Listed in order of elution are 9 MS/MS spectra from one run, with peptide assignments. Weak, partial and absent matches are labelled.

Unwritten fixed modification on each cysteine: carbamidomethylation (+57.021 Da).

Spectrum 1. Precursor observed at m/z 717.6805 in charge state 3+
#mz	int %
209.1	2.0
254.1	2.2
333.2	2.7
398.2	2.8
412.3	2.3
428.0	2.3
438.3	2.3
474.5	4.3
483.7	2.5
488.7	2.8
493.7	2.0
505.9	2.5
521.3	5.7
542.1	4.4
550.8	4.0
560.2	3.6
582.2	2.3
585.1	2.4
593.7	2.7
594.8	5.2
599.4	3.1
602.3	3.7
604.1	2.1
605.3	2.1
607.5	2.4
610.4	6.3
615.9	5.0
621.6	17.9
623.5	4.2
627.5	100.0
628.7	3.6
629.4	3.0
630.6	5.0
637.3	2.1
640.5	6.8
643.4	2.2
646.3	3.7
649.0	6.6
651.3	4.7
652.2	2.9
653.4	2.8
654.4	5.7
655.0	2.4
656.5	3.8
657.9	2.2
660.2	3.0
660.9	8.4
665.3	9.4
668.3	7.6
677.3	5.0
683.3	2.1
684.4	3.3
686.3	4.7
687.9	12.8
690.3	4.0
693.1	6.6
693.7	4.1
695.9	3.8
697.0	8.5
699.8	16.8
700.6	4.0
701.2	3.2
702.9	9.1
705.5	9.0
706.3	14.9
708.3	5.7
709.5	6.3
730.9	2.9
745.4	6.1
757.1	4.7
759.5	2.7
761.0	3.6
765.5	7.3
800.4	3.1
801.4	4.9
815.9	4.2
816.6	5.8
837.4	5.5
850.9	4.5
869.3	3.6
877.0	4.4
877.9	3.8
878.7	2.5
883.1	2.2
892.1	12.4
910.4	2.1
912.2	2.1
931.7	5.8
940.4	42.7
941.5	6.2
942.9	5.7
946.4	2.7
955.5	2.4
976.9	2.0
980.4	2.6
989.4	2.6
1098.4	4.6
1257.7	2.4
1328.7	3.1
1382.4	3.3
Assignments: y3 +ASR at 333.2, y5 +ST at 521.3, y8 +SQT at 837.4, y13 at 1328.7, y17++ at 892.1, y18++ +P at 940.4, y18+++ at 627.5, b7 at 709.5, b11 at 1098.4, y12++ or y18-H2O+++ at 621.6, y19+++ or y13++ at 665.3
Rank 1: TGLPPSRNSTSSQ[Deamidated]SQTSTASR (90%)

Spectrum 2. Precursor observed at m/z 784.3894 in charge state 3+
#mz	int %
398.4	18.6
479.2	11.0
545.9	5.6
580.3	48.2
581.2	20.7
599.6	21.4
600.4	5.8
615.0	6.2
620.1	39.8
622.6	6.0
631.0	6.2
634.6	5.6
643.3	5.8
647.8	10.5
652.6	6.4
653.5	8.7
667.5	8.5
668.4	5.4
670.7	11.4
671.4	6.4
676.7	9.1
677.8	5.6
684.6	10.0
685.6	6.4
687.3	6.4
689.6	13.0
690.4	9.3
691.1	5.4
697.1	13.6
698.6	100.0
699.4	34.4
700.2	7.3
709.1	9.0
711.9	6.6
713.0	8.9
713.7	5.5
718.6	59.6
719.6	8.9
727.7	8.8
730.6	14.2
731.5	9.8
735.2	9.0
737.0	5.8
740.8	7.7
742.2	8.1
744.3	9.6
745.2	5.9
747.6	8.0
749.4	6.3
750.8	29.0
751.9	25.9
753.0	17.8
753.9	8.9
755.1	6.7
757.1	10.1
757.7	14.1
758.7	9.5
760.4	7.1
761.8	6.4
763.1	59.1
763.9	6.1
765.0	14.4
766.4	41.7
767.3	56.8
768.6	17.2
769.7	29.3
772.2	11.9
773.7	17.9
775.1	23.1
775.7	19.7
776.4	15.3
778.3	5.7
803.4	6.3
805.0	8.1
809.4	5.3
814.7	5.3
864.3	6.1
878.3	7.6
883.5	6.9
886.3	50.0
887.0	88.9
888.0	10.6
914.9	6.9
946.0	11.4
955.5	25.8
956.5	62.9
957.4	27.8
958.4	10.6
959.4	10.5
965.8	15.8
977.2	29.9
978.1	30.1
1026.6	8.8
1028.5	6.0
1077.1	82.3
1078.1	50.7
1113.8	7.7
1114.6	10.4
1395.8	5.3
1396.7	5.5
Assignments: y4 at 398.4, y7 +GM[Oxidation]Q at 730.6, y9 +PQ[Deamidated] at 956.5, y12++ +PGQ at 620.1, y15++ +QGG at 740.8, y18++ +PPP at 886.3, y21++ +PQR at 1077.1, y21+++ at 718.6, b5 at 580.3, b11 at 1113.8, b13++ +PG at 634.6, b14 +Q at 1395.8, b14++ at 698.6, b14-H2O++ at 689.6, b5 M+1 at 581.2, y9 M+1 at 957.4, b14 M+1 at 1396.7
Rank 1: TPPQRPPPQGGPGQPQ[Deamidated]GM[Oxidation]QPPGK (35%) / TPPQRPPPQGGPGQ[Deamidated]PQGM[Oxidation]QPPGK (20%) / TPPQRPPPQGGPGQPQGM[Oxidation]Q[Deamidated]PPGK (20%) / TPPQRPPPQ[Deamidated]GGPGQPQGM[Oxidation]QPPGK (10%)

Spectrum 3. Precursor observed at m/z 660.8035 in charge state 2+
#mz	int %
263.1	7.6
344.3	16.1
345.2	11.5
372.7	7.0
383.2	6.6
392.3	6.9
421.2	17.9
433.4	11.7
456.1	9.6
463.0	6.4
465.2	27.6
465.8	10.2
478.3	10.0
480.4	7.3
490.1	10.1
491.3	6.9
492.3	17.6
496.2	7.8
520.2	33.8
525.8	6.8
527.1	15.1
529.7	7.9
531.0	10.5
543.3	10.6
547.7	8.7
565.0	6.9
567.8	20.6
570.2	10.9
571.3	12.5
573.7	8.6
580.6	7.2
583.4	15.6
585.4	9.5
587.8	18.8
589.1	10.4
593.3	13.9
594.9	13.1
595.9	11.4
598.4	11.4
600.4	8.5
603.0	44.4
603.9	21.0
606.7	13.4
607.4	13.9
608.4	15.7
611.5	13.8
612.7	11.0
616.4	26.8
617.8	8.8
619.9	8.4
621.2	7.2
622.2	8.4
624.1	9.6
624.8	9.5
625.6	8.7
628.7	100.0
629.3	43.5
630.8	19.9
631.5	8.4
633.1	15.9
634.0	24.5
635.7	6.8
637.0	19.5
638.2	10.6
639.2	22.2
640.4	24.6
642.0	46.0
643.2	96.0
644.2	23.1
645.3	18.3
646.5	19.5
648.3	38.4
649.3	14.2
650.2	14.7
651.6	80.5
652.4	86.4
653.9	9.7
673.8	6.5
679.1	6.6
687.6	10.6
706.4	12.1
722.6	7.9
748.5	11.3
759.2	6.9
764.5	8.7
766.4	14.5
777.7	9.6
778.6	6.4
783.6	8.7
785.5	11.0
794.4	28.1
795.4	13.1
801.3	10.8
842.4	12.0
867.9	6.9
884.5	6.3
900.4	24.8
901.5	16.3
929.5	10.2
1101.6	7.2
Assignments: y3 +M[Oxidation]VR at 421.2, y4 +V at 520.2, y6 +QH at 785.5, y7 +G at 842.4, y8 +S at 929.5, y9++ +Q[Deamidated] at 529.7, b2 +DF at 263.1, b3 +Q[Deamidated] at 392.3, b7 at 801.3, b8 +V at 900.4, parent-H2O++ at 651.6, b8 M+1 at 901.5
Rank 1: DFQ[Deamidated]SGQHVM[Oxidation]VR (99%)

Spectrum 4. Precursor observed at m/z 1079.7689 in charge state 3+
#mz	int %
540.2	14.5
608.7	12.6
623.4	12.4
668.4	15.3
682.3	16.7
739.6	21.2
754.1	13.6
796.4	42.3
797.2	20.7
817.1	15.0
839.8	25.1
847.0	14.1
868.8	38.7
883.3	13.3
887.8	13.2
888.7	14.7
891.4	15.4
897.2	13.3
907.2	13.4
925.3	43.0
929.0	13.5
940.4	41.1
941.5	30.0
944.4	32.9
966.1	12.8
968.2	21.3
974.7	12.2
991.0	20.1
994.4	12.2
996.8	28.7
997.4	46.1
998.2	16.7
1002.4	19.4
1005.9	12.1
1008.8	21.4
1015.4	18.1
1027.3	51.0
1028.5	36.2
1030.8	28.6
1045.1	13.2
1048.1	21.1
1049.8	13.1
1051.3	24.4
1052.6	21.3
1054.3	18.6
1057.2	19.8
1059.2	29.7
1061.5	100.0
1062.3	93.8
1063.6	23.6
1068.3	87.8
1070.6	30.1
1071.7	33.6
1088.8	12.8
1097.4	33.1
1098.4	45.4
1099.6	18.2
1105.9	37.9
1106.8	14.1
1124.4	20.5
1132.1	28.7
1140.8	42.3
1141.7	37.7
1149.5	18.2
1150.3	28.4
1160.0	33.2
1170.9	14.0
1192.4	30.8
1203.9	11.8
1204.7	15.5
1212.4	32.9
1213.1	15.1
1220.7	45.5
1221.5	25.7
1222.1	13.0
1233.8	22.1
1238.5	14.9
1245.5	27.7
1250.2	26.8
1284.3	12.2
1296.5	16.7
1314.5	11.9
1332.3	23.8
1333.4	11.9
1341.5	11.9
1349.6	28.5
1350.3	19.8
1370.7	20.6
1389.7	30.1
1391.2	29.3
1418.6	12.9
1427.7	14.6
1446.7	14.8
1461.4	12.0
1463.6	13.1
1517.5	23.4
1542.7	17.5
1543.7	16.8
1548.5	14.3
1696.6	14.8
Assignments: y8 at 682.3, y10 +GG at 796.4, y11 +S at 883.3, y12 +G at 940.4, y13 +S at 1027.3, y14 +A at 1098.4, y16 +E[Methyl]E at 1370.7, y17 +G at 1427.7, y25++ at 1061.5, y28++ +FGG at 1192.4, y29++ +G at 1220.7, y33++ at 1349.6, b7 at 540.2, b13 at 1002.4, b14 +G at 1059.2, b16 +GE at 1245.5, b16++ at 623.4, b17 +S at 1332.3, b18 +G at 1389.7, b19 +G at 1446.7, b21 +SY at 1696.6, b25++ at 1005.9, b26++ +E at 1070.6, b27++ +A at 1105.9, b28++ +S at 1149.5, b31++ +GSG at 1250.2, b38++ at 1517.5, b17-H2O at 1314.5, y22++ or b24-H2O++ at 925.3, y24++ or b25-H2O++ at 996.8, y10 M+1 at 797.2, y12 M+1 at 941.5, y13 M+1 at 1028.5, y14 M+1 at 1099.6, b17 M+1 at 1333.4
Rank 1: GGSGGSHGGGSGFGGESGGSYGGGE[Methyl]EASGSGGGYGGGSGK (60%) / GGSGGSHGGGSGFGGESGGSYGGGEE[Methyl]ASGSGGGYGGGSGK (25%) / something else (15%)

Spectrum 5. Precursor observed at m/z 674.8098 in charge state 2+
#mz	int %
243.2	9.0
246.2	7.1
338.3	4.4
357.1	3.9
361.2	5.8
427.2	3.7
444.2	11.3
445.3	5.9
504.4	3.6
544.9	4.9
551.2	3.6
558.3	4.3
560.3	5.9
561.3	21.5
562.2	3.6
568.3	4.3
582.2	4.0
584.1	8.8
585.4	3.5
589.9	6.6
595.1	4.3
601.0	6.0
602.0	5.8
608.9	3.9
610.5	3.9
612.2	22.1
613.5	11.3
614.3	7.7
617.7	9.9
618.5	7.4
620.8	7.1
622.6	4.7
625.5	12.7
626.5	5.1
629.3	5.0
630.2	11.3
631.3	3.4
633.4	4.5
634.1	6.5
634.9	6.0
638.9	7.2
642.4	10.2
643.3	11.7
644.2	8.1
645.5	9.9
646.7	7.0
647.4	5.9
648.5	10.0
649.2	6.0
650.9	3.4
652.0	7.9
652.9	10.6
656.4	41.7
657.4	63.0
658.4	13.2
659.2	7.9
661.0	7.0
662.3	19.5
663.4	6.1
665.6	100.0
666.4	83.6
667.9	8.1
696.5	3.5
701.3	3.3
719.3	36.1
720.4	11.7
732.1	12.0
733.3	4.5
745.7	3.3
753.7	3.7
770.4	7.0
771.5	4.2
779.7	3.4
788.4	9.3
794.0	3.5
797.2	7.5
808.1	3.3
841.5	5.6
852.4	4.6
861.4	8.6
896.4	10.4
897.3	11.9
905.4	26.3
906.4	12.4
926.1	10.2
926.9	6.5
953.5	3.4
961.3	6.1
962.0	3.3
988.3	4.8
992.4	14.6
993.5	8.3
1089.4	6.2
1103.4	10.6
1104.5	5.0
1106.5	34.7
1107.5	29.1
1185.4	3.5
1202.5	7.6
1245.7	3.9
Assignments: y2 +VK at 246.2, y3 +D at 361.2, y4 +E[Methyl] at 504.4, y5 +G at 561.3, y6 +T at 662.3, y7 +G at 719.3, y8 +W at 905.4, y9 +S at 992.4, y10 +N at 1106.5, y11++ +Q at 617.7, b2 +NQ at 243.2, b3 +N at 357.1, b4 +S at 444.2, b5 +W at 630.2, b7 +GT at 788.4, b9 +GE[Methyl] at 988.3, b10 +D at 1103.4, b11 +V at 1202.5, y7-H2O at 701.3, y10-NH3 at 1089.4, b5-H2O at 612.2, b7-H2O at 770.4, b11-NH3 at 1185.4, parent-H2O++ at 665.6, y5 M+1 at 562.2, b5 M+1 at 631.3, y6 M+1 at 663.4, y7 M+1 at 720.4, b7-H2O M+1 at 771.5, y8 M+1 at 906.4, y9 M+1 at 993.5, b10 M+1 at 1104.5, y10 M+1 at 1107.5
Rank 1: NQNSWGTGE[Methyl]DVK (90%)

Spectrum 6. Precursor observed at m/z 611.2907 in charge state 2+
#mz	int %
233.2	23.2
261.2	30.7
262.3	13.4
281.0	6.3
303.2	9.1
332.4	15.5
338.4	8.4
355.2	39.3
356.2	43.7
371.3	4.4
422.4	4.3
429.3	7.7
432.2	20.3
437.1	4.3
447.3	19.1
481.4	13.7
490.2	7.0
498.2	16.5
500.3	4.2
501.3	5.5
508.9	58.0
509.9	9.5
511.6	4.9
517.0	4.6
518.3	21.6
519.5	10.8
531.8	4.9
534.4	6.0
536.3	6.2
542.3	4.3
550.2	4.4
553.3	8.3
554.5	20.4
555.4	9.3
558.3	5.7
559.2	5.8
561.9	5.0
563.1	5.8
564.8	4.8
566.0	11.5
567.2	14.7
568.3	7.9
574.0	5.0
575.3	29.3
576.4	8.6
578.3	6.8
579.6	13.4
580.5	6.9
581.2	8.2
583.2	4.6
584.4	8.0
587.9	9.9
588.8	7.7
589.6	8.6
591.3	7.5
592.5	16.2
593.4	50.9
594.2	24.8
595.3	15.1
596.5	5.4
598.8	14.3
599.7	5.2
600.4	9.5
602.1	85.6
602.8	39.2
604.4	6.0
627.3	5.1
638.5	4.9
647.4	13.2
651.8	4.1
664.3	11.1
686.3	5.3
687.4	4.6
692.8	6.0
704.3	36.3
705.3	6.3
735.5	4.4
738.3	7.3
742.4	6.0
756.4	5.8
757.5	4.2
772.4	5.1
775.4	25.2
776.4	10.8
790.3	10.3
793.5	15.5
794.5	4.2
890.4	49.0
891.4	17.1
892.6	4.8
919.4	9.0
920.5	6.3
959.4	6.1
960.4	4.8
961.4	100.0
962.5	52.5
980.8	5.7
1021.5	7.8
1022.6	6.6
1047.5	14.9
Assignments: y2 +QR at 303.2, y3 +E at 432.2, y4 +E[Methyl] at 575.3, y5 +E at 704.3, y6 +A at 775.4, y7 +D at 890.4, y8 +A at 961.4, y8++ at 481.4, b2 +LF at 261.2, b3 +A at 332.4, b4 +D at 447.3, b5 +A at 518.3, b6 +E at 647.4, b7 +E[Methyl] at 790.3, b8 +E at 919.4, b9 +Q at 1047.5, y4-NH3 at 558.3, y5-H2O at 686.3, b5-H2O at 500.3, b7-H2O at 772.4, a2 at 233.2, a5 at 490.2, parent-H2O++ at 602.1, y4 M+1 at 576.4, y5 M+1 at 705.3, y6 M+1 at 776.4, y7 M+1 at 891.4, b8 M+1 at 920.5, y8 M+1 at 962.5
Rank 1: LFADAEE[Methyl]EQR (90%)

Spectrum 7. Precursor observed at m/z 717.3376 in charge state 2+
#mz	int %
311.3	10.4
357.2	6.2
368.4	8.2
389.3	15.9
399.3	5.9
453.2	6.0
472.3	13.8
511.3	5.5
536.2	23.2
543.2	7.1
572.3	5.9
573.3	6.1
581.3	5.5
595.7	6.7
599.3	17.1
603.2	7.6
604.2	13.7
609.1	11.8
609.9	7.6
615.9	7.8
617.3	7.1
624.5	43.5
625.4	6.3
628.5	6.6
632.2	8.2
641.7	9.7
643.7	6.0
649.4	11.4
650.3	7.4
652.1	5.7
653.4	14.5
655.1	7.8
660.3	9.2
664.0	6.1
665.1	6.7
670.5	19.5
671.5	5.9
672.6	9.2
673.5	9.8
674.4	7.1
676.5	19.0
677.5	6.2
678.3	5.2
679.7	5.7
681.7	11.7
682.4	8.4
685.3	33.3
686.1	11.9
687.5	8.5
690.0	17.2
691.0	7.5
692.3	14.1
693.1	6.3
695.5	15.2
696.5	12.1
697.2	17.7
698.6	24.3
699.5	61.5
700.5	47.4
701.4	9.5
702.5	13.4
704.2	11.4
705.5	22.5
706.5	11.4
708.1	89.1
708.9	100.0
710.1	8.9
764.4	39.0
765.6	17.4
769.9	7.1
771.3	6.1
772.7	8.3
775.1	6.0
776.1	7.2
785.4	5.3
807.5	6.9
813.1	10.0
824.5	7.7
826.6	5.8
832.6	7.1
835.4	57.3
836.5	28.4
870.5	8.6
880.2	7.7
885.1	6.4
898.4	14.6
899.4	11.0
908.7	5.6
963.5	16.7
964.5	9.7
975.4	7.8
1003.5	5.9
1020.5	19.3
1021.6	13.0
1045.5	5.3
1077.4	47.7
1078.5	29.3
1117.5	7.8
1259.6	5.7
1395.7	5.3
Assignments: y3 +AE[Methyl]R at 389.3, y4 +M[Oxidation] at 536.2, y5 +L at 649.4, y6 +D at 764.4, y7 +A at 835.4, y8 +Q at 963.5, y9 +G at 1020.5, y10 +G at 1077.4, y12++ +GL at 624.5, b4 at 357.2, b7 +GGQ at 599.3, b8 +A at 670.5, b9 +D at 785.4, b10 +L at 898.4, b11 +M[Oxidation] at 1045.5, b13 +AE[Methyl] at 1259.6, y9-NH3 at 1003.5, b6-H2O at 453.2, b7-H2O at 581.3, a10 at 870.5, parent-H2O++ at 708.1, b8 M+1 at 671.5, y7 M+1 at 836.5, y8 M+1 at 964.5, y9 M+1 at 1021.6, y10 M+1 at 1078.5
Rank 1: ADGLGGQADLM[Oxidation]AE[Methyl]R (85%) / something else (15%)

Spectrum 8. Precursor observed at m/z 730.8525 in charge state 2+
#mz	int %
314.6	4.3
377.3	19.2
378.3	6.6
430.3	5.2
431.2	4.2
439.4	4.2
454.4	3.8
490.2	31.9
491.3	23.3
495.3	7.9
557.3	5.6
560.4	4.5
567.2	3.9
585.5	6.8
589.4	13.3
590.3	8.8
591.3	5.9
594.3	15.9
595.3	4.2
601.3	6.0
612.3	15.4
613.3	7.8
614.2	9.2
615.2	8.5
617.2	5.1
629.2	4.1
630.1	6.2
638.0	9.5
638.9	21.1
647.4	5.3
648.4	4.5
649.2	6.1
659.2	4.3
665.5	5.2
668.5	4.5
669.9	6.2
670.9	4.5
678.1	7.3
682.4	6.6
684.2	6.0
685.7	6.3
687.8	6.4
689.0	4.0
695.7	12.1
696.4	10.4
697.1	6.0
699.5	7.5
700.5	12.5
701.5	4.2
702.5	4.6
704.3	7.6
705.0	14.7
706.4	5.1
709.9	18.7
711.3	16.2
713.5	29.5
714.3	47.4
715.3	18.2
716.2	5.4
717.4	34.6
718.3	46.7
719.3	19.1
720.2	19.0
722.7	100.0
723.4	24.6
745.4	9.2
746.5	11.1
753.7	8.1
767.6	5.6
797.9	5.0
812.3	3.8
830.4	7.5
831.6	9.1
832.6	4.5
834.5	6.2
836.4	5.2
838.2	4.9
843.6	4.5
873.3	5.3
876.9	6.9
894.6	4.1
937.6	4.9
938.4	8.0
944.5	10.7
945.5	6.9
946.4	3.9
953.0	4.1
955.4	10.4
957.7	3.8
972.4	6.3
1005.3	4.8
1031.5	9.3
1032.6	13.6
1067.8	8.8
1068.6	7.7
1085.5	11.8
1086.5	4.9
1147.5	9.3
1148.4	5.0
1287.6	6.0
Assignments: y3 +SDR at 377.3, y4 +L at 490.2, y5 +V at 589.4, y6 +Q at 717.4, y7 +I at 830.4, y8 +N at 944.5, y9 +S at 1031.5, y11++ +EN at 638.0, b6-NH3 at 614.2, parent-NH3++ at 722.7, y3 M+1 at 378.3, y8 M+1 at 945.5
Rank 1: AN[Deamidated]ENSNIQVLSDR (45%) / ANEN[Deamidated]SNIQVLSDR (25%) / ANENSNIQ[Deamidated]VLSDR (15%) / ANENSN[Deamidated]IQVLSDR (15%)

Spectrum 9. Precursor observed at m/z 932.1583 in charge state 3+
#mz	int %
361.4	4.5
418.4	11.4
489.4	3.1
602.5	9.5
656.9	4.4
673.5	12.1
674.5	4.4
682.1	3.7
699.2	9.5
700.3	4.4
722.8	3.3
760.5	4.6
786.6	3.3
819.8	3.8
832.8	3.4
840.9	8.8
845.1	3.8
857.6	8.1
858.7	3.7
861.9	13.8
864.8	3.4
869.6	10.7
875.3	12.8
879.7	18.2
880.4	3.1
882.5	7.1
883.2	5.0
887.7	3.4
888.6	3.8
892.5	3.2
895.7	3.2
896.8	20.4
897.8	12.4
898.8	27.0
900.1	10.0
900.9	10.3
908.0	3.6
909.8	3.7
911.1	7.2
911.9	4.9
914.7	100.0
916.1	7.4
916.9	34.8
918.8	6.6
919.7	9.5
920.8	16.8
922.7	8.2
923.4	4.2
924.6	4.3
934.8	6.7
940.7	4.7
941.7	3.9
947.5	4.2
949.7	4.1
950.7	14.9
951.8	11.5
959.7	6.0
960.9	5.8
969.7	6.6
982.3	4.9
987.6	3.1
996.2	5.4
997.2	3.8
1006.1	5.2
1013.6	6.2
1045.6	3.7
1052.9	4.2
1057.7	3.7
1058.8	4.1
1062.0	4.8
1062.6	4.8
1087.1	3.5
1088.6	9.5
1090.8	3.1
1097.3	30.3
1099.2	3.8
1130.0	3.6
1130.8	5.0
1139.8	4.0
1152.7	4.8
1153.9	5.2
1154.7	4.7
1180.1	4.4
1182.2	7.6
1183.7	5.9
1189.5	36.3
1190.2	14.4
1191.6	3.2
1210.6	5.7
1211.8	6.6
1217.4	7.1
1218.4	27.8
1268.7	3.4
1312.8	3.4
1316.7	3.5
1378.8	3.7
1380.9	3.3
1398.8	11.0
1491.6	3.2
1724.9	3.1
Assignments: no assignments
Rank 1: none found

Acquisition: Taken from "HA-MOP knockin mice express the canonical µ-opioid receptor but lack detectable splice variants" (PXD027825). Sampled organism(s): Mus musculus. Brain lysate HA immunoprecipitation, reduction/alkylation, SDS-PAGE, in-gel trypsin digestion of HA-MOP band; nanoLC (Ultimate 3000) on LTQ Orbitrap Velos with decision-tree CID/ETD, 3-4 technical replicate injections. Experimental condition: material: brain HA immunoprecipitate, HA-MOP gel band; genotype: HA-MOP knock-in (HA-tagged Oprm1); treatment: morphine; dose: 30 mg/kg i.p; time: 30 min; extract: anti-HA immunoprecipitation, in-gel tryptic digest. Peptides were produced with trypsin as the protease. Spectra were recorded on LTQ Orbitrap Velos using CID fragmentation. MS2 resolution: low (0.5 m/z tolerance).